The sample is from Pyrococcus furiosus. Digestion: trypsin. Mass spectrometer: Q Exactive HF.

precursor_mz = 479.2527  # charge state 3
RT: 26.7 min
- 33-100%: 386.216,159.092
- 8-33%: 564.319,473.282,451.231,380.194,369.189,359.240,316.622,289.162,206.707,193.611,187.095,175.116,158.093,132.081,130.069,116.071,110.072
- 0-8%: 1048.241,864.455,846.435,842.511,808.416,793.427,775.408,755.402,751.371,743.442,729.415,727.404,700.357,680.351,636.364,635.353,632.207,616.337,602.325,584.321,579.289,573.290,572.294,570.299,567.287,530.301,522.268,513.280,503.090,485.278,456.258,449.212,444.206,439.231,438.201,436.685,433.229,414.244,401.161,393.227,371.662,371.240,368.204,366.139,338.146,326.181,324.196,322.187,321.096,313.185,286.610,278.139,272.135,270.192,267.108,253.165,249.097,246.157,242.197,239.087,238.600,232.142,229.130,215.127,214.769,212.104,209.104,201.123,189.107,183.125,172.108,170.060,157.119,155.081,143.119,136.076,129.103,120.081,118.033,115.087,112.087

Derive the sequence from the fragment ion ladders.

The uncharged mass of the precursor at m/z 479.2527 (3+) is 1434.736 Da.

For the y series, read from the C-terminus and start from water plus a proton (19.018):
y2 232.142: +213.124 = a gap that may be G + R, or N + V (this step gives no order)
y3 289.162: +57.020 = G
y4 386.216: +97.054 = P
y5 572.294: +186.078 = W
y 700.357: +128.063 = a gap that may be Q, or A + G (this step gives no order)
The whole peptide (MH+) lies 735.39 above the last y ion, matching a stretch that the mass alone does not identify

The b ladder begins at 1.007 (a proton) and is read from the N-terminus:
b 380.194: +379.187 = a stretch that the mass alone does not identify
b 451.231: +71.037 = A
b 564.319: +113.088 = L/I
b 635.353: +71.034 = A
b 793.427: +158.074 = a gap that may be A + S, or G + T (this step gives no order)
b 864.455: +71.028 = A

The complement of y 700.357 lies 101.04 from b 635.353: T
The complement of y 700.357 lies 57.03 from b 793.427: G

So far the sequence reads <379.187>ALATGAWPG<213.124>, with masses in place of the unread parts. Leu and Ile weigh the same, so both are written L.

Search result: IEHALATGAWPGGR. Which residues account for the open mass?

The gap of 379.187 is IEH, calculated 379.186.
The gap of 213.124 is GR, calculated 213.123.
Total: 1434.737 Da calculated, 1434.736 Da from the precursor.

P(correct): 99%
Matched peaks: 232.14 -> y2 | 289.16 -> y3 | 386.22 -> y4 | 193.61 -> y4++ | 572.29 -> y5 | 700.36 -> y7 | 380.19 -> b3 | 451.23 -> b4 | 564.32 -> b5 | 635.35 -> b6 | 793.43 -> b8 | 864.46 -> b9 | 158.09 -> y1-NH3 | 272.14 -> y3-NH3 | 368.20 -> y4-H2O | 369.19 -> y4-NH3 | 278.14 -> y5-NH3++ | 775.41 -> b8-H2O | 155.08 -> PG internal | 209.10 -> HA internal | 212.10 -> PGG internal | 249.10 -> EH-H2O internal | 267.11 -> EH internal | 322.19 -> HAL internal | 338.15 -> EHA internal | 393.23 -> HALA internal | 110.07 -> imm H | 112.09 -> imm R-NH3 | 159.09 -> imm W